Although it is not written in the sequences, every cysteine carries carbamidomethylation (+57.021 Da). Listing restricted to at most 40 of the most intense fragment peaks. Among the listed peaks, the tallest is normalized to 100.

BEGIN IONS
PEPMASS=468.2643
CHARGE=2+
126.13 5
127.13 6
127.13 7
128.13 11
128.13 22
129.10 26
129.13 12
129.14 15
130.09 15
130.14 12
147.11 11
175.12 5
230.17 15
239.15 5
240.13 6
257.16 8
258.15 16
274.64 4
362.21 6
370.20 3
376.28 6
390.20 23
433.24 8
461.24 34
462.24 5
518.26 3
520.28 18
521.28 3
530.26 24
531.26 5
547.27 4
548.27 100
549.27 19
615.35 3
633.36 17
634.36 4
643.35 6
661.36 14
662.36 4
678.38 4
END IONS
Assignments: 147.11 y1, 362.21 y3, 520.28 y5, 230.17 b2, 661.36 b7, 129.10 y1-H2O, 257.16 y2-H2O, 258.15 y2-NH3, 643.35 b7-H2O, 633.36 a7, 521.28 y5 isotope, 662.36 b7 isotope
What it could be:
- TKADASSKK (0.75)
- EM[Oxidation]IASLKK (0.20)
Precursor neutral mass: 934.514 Da

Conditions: Biological source: Mus musculus. Recorded for this sample: strain: C57BL/6J; material: pancreatic islets. The fragment scans are low resolution (about ±0.5 m/z).